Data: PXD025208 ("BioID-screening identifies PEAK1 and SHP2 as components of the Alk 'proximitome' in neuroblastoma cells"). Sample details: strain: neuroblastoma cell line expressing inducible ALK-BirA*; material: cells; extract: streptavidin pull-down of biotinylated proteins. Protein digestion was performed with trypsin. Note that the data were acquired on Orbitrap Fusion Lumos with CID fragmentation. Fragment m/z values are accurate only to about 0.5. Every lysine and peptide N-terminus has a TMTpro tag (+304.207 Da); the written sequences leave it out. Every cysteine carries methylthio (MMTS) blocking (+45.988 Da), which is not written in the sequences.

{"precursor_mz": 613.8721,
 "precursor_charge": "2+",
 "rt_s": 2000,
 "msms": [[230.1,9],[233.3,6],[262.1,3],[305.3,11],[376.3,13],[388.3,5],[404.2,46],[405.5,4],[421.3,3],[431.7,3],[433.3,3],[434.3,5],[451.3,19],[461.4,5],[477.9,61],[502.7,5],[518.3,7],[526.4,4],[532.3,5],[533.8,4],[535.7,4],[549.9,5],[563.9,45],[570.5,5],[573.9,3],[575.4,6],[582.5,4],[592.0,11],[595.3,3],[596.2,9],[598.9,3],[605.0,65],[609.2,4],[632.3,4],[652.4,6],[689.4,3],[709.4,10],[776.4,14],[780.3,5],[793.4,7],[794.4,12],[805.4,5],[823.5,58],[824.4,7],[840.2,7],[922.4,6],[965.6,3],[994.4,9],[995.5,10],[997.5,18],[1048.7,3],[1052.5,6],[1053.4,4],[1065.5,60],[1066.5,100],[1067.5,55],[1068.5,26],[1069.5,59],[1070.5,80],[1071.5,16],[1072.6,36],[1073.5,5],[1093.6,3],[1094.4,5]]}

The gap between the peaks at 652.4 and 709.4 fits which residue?
Observed 57.0, residue mass 57.0, matched to glycine (G).

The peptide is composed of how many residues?
8 residues long.

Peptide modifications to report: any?
No, nothing to report.

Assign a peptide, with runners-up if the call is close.
VGGGGGSK (98%)

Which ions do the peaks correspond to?
451.3 = y1 +K, 595.3 = y3 +GS, 652.4 = y4 +G, 709.4 = y5 +G, 823.5 = y7 +GG, 404.2 = b1 +V, 461.4 = b2 +G, 518.3 = b3 +G, 575.4 = b4 +G, 632.3 = b5 +G, 689.4 = b6 +G, 776.4 = b7 +S, 434.3 = y1-NH3, 805.4 = y7-H2O, 376.3 = a1, 605.0 = p-H2O++, 824.4 = y7 M+1